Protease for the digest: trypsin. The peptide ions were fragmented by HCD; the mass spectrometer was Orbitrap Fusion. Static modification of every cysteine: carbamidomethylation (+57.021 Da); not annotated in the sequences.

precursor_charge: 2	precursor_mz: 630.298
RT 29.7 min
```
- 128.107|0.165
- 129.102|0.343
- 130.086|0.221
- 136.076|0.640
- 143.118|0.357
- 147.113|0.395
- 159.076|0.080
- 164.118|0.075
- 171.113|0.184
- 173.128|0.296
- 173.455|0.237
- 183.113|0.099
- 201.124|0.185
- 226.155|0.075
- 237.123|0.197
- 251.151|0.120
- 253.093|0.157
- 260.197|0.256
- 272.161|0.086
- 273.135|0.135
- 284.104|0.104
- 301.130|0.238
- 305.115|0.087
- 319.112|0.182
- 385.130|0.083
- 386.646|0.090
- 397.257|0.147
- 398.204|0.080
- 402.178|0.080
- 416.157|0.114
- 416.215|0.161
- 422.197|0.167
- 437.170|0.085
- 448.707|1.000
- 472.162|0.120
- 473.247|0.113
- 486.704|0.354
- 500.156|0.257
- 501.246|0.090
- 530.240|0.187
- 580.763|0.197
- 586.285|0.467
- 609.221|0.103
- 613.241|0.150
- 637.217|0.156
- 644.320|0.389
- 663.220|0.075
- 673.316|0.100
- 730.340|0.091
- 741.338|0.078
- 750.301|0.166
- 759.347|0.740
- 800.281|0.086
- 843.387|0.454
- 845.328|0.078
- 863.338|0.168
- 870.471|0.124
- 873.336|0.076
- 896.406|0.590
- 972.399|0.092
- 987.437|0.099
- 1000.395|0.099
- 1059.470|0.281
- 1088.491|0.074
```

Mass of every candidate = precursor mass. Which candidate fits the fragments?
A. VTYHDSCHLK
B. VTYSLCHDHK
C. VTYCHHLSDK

VTYHDSCHLK (A). b and y ions matched to peaks: 14 for A, 7 for B and 7 for C.

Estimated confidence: 99%
Peaks accounted for: [(129.10, "y1-H2O"), (130.09, "y1-NH3"), (136.08, "imm(Y)"), (147.11, "y1"), (173.13, "a2"), (183.11, "b2-H2O"), (201.12, "b2"), (251.15, "int(HL)"), (253.09, "int(HD)"), (260.20, "y2"), (273.14, "int(YH-CO)"), (301.13, "int(YH)"), (385.13, "int(SCH)"), (397.26, "y3"), (402.18, "int(TYH)"), (416.16, "int(YHD)"), (448.71, "y7++"), (500.16, "int(HDSC)"), (501.25, "b4"), (530.24, "y8++"), (580.76, "y9++"), (644.32, "y5"), (741.34, "y6-H2O"), (759.35, "y6"), (845.33, "b7-H2O"), (863.34, "b7"), (896.41, "y7"), (972.40, "a8"), (1000.40, "b8"), (1059.47, "y8")]